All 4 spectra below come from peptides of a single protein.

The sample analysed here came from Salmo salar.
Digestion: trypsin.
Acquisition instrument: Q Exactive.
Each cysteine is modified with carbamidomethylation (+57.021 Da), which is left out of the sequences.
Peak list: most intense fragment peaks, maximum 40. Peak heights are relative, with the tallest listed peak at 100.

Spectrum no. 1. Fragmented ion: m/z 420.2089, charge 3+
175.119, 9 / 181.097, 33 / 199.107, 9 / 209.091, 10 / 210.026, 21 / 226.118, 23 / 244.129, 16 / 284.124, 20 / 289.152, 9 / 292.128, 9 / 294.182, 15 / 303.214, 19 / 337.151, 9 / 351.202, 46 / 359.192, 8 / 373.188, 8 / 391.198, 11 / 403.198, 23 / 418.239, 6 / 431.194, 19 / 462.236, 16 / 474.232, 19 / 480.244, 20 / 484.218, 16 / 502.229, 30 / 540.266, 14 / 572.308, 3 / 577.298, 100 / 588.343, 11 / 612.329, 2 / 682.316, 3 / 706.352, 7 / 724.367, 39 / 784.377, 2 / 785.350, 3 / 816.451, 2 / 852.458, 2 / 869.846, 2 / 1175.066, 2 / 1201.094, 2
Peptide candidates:
1) YQDKFPEGFK (0.99)
Fragment matches:
175.119, 9 ? / 181.097, 33 ? / 199.107, 9 ? / 209.091, 10 ? / 210.026, 21 ? / 226.118, 23 ? / 244.129, 16 internal-DK / 284.124, 20 internal-PEG / 289.152, 9 y5^2+ / 292.128, 9 b2 / 294.182, 15 y2 / 303.214, 19 ? / 337.151, 9 ? / 351.202, 46 y3 / 359.192, 8 ? / 373.188, 8 ? / 391.198, 11 internal-DKF / 403.198, 23 ? / 418.239, 6 ? / 431.194, 19 internal-FPEG / 462.236, 16 y4-H2O / 474.232, 19 ? / 480.244, 20 y4 / 484.218, 16 ? / 502.229, 30 ? / 540.266, 14 ? / 572.308, 3 ? / 577.298, 100 y5 / 588.343, 11 ? / 612.329, 2 ? / 682.316, 3 b5 / 706.352, 7 y6-H2O / 724.367, 39 y6 / 784.377, 2 ? / 785.350, 3 ? / 816.451, 2 ? / 852.458, 2 y7 / 869.846, 2 ? / 1175.066, 2 ? / 1201.094, 2 ?

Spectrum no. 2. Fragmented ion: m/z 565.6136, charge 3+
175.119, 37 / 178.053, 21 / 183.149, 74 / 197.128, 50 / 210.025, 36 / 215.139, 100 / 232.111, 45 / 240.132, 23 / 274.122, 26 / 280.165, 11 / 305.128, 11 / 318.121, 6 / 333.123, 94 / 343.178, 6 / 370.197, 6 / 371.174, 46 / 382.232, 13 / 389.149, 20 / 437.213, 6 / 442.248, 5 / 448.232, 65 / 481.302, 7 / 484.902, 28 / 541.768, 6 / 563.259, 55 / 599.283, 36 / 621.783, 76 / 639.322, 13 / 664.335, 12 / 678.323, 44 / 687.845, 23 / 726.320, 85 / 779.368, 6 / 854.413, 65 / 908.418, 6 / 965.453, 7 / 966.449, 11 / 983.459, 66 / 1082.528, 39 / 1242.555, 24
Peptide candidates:
1) ELPLCVEKYDLCR (0.99)
Fragment matches:
175.119, 37 y1 / 178.053, 21 ? / 183.149, 74 ? / 197.128, 50 ? / 210.025, 36 ? / 215.139, 100 a2 / 232.111, 45 ? / 240.132, 23 ? / 274.122, 26 internal-LC / 280.165, 11 ? / 305.128, 11 ? / 318.121, 6 y2-NH3 / 333.123, 94 ? / 343.178, 6 ? / 370.197, 6 ? / 371.174, 46 internal-PLC / 382.232, 13 ? / 389.149, 20 internal-CVE / 437.213, 6 ? / 442.248, 5 ? / 448.232, 65 y3 / 481.302, 7 ? / 484.902, 28 y11^3+ / 541.768, 6 y8^2+ / 563.259, 55 y4 / 599.283, 36 internal-PLCVE / 621.783, 76 y9^2+ / 639.322, 13 ? / 664.335, 12 ? / 678.323, 44 y10^2+ / 687.845, 23 ? / 726.320, 85 y5 / 779.368, 6 ? / 854.413, 65 y6 / 908.418, 6 ? / 965.453, 7 y7-H2O / 966.449, 11 ? / 983.459, 66 y7 / 1082.528, 39 y8 / 1242.555, 24 y9

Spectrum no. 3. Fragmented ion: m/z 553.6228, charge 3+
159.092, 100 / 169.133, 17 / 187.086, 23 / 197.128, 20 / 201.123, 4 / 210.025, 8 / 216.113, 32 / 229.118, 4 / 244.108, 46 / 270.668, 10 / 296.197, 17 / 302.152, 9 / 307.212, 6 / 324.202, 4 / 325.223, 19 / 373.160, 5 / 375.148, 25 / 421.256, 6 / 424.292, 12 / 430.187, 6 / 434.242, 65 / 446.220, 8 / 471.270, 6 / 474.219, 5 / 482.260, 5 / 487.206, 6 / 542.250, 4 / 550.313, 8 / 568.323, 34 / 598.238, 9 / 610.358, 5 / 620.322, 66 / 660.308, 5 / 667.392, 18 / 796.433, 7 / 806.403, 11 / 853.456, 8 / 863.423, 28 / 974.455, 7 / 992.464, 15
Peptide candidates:
1) GWKPVVEGWWGMVK (0.99)
Fragment matches:
159.092, 100 W immonium / 169.133, 17 internal-PV-CO / 187.086, 23 ? / 197.128, 20 internal-PV / 201.123, 4 internal-VE-CO / 210.025, 8 ? / 216.113, 32 a2 / 229.118, 4 internal-VE / 244.108, 46 b2 / 270.668, 10 ? / 296.197, 17 internal-PVV / 302.152, 9 y5-NH3^2+ / 307.212, 6 ? / 324.202, 4 ? / 325.223, 19 internal-KPV / 373.160, 5 ? / 375.148, 25 internal-WGM / 421.256, 6 ? / 424.292, 12 internal-KPVV / 430.187, 6 internal-GWW / 434.242, 65 y4 / 446.220, 8 ? / 471.270, 6 ? / 474.219, 5 internal-WGMV / 482.260, 5 internal-PVVEG / 487.206, 6 internal-GWWG / 542.250, 4 ? / 550.313, 8 b5-H2O / 568.323, 34 b5 / 598.238, 9 ? / 610.358, 5 ? / 620.322, 66 y5 / 660.308, 5 ? / 667.392, 18 b6 / 796.433, 7 b7 / 806.403, 11 y6 / 853.456, 8 b8 / 863.423, 28 y7 / 974.455, 7 y8-H2O / 992.464, 15 y8

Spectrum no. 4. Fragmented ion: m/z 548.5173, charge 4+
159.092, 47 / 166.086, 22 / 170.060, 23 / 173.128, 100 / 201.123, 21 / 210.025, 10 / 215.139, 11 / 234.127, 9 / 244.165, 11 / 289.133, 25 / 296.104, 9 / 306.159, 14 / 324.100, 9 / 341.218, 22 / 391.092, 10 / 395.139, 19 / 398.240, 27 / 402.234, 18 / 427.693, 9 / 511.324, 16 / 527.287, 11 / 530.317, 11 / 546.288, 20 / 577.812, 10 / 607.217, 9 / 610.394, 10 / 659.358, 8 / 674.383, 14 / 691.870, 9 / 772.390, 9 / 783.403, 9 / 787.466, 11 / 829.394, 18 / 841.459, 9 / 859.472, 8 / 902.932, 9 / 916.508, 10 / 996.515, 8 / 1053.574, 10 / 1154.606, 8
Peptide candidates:
1) TVWFDCDLTHEIKGSPSAK (0.99)
Fragment matches:
159.092, 47 W immonium / 166.086, 22 ? / 170.060, 23 ? / 173.128, 100 a2 / 201.123, 21 b2 / 210.025, 10 ? / 215.139, 11 internal-LT / 234.127, 9 ? / 244.165, 11 ? / 289.133, 25 ? / 296.104, 9 ? / 306.159, 14 ? / 324.100, 9 ? / 341.218, 22 ? / 391.092, 10 internal-DCD / 395.139, 19 ? / 398.240, 27 ? / 402.234, 18 y4 / 427.693, 9 ? / 511.324, 16 ? / 527.287, 11 y10^2+ / 530.317, 11 ? / 546.288, 20 y6 / 577.812, 10 y11^2+ / 607.217, 9 ? / 610.394, 10 ? / 659.358, 8 ? / 674.383, 14 y7 / 691.870, 9 y13^2+ / 772.390, 9 ? / 783.403, 9 ? / 787.466, 11 y8 / 829.394, 18 y15^2+ / 841.459, 9 ? / 859.472, 8 ? / 902.932, 9 y16^2+ / 916.508, 10 y9 / 996.515, 8 ? / 1053.574, 10 y10 / 1154.606, 8 y11

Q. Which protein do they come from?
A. Complement factor H-like (LOC106598656, A0ABM3EHC4).

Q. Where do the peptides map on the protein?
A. GWKPVVEGWWGMVK (66-79), TVWFDCDLTHEIKGSPSAK (121-139), ELPLCVEKYDLCR (147-159), YQDKFPEGFK (174-183).

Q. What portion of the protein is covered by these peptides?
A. 4%, that is 56 of 1299 residues.